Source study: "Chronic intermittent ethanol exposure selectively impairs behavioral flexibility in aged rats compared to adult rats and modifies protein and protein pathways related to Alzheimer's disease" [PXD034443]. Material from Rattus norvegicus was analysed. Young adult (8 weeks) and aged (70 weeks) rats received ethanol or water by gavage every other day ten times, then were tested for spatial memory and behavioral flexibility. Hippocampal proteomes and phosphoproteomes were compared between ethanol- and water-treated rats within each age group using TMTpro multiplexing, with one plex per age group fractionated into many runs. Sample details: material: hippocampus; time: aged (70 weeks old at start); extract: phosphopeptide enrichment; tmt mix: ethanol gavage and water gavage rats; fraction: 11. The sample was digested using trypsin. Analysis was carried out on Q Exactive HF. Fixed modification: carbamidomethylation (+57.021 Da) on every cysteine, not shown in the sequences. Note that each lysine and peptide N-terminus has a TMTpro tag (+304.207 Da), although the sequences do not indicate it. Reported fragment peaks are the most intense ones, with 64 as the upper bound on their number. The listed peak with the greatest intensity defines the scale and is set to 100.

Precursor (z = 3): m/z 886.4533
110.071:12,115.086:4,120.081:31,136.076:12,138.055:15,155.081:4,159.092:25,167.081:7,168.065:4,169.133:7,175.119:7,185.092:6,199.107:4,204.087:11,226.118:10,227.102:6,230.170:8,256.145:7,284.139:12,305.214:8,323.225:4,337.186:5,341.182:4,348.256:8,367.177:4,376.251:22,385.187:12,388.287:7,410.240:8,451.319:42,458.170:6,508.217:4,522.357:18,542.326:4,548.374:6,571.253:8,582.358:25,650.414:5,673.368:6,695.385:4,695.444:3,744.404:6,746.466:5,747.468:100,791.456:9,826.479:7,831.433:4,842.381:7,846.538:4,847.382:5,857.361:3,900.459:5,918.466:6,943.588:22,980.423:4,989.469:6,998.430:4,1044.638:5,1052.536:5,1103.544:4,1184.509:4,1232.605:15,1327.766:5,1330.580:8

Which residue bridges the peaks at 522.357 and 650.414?
The match is glutamine (Q): gap 128.057, residue mass 128.059.

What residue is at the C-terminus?
Lysine (K)

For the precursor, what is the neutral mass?
Neutral mass = 3 × (m/z − 1.00728) = 2656.338 Da.

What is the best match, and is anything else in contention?
1. APS(ph)MASSWQPWTPVPQAK: 99%

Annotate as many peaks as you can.
y4 = 747.468; y1 = 451.319; Imm-W = 159.092; y6 = 943.588; b1 = 376.251; y2 = 522.357; b9-98 = 1232.605; int(PW) = 284.139; int(PWT) = 385.187; int(QP) = 226.118; a1 = 348.256; whole tag = 305.214; b9 = 1330.580; int(PW-28) = 256.145; b5 = 842.381; b5-98 = 744.404; b7-98 = 918.466; b4-98 = 673.368; y7 = 1044.638; y3 = 650.414; y9 = 1327.766; b3-98 = 542.326; b7-18 = 998.430; int(PWT-18) = 367.177; b8-18 = 1184.509; int(TP) = 199.107; b6-98 = 831.433; y5 = 846.538